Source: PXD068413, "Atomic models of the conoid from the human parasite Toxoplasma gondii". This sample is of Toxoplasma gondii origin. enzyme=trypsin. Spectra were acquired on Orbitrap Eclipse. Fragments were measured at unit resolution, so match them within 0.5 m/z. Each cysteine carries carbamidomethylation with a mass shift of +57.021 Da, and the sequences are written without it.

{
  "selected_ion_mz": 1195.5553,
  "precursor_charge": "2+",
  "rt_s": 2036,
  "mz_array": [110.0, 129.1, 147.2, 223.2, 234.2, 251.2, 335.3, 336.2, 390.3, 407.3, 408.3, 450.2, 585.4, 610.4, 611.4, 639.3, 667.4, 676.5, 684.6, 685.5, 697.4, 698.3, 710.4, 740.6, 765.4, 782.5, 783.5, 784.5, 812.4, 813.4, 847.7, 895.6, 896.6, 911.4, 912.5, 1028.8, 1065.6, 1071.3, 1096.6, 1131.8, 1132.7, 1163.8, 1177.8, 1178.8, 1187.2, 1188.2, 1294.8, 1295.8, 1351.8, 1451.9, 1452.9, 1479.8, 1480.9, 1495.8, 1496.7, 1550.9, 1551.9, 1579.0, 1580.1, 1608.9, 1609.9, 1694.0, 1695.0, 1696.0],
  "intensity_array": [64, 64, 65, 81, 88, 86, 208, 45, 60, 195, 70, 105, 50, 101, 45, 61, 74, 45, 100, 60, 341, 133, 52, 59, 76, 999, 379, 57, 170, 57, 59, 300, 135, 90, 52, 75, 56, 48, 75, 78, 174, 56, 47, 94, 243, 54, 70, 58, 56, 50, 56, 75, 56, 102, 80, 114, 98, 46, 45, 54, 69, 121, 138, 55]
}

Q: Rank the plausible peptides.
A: HLRPYDIPTSNGQVDSCDTSK, near certain

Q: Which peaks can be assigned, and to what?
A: y1-H2O+ 129.1, y1+ 147.2, a2+ 223.2, y2+ 234.2, b2+ 251.2, y3+ 335.3, b3-NH3+ 390.3, b3+ 407.3, b3+ isotope 408.3, y4+ 450.2, y5+ 610.4, y5+ isotope 611.4, b5+ 667.4, b12++ 676.5, y6+ 697.4, y6+ isotope 698.3, b6-NH3+ 765.4, b6+ 782.5, b6+ isotope 783.5, y7+ 812.4, y7+ isotope 813.4, b7+ 895.6, b7+ isotope 896.6, y8+ 911.4, y8+ isotope 912.5, a9+ 1065.6, y10+ 1096.6, b10-NH3+ 1163.8, b11+ 1294.8, b11+ isotope 1295.8, b12+ 1351.8, a13+ 1451.9, b13+ 1479.8, b13+ isotope 1480.9, y14+ 1495.8, y14+ isotope 1496.7, a14+ 1550.9, b14+ 1579.0, b14+ isotope 1580.1, y15+ 1608.9, b15+ 1694.0, b15+ isotope 1695.0